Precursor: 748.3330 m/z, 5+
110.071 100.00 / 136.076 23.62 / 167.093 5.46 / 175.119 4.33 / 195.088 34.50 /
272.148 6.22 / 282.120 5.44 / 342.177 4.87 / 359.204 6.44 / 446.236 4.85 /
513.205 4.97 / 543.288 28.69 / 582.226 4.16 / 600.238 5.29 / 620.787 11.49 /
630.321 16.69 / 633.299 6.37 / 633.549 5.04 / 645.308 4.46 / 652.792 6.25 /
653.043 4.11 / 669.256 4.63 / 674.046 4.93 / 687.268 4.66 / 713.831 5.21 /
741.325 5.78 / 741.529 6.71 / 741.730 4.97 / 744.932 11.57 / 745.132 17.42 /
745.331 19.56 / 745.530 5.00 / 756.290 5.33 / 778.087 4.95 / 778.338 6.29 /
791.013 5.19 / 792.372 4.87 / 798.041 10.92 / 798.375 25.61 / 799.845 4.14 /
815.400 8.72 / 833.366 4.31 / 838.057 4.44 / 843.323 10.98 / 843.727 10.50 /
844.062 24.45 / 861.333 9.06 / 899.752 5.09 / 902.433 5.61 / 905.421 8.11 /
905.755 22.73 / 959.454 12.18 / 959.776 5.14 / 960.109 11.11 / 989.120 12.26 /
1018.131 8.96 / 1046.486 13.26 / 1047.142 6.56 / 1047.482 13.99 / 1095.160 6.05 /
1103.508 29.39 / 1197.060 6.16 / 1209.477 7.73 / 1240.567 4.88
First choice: HGSSSGSSSSYGQHGSGSRQSLGHGQHGSGSGQSPSPSR
Match confidence: 0.99
Modifications: none
Monoisotopic mass: 3736.6307 Da
From protein: Hornerin (HRNR, Q86YZ3)
Residues the ladder does not order: H1-G2, S4-G6, G12-Q13, G15-Q26, G32-Q33, P37-S38
Peak labels:
110.071  imm H
136.076  imm Y
167.093  a(2)+
175.119  y(1)+
195.088  b(2)+
272.148  y(5)++
282.120  b(3)+
342.177  y(3)-NH3+
359.204  y(3)+
446.236  y(4)+
513.205  b(6)+
543.288  y(5)+
582.226  b(7)-H2O+
600.238  b(7)+
620.787  y(13)++
630.321  y(6)+
669.256  b(8)-H2O+
687.268  b(8)+
744.932  p-NH3^5
745.132  p-NH3^5 M+1
745.331  p-NH3^5 M+2
745.530  p-NH3^5 M+3
756.290  b(9)-H2O+
798.041  y(25)+++
798.375  y(8)-NH3+
815.400  y(8)+
833.366  b(26)+++
843.323  b(10)-H2O+
843.727  y(26)+++
844.062  y(26)+++ M+1
861.333  b(10)+
902.433  y(9)+
905.421  y(28)+++
905.755  y(28)+++ M+1
959.454  y(10)+
959.776  y(29)+++
960.109  y(29)+++ M+1
1046.486  y(11)+
1047.482  y(11)+ M+1
1103.508  y(12)+
1209.477  b(13)+
1240.567  y(13)+

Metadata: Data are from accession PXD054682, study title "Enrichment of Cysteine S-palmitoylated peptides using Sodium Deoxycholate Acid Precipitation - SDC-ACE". Species listed for the study: Acyrthosiphon pisum and Mus musculus. Sample details: material: tissue membrane protein fraction (pooled TMT mix of six tissues); tmt channels: kidney, heart, brain, liver, brown adipose tissue, white adipose tissue (2 replicates each), tissue mixture; extract: SDC-ACE enriched de-palmitoylated peptides; method: TMTpro labelling, high pH RP fractionation, Orbitrap Exploris 480, HCD; fraction: high pH fraction 05. The digestion used trypsin. Fragmentation type: HCD.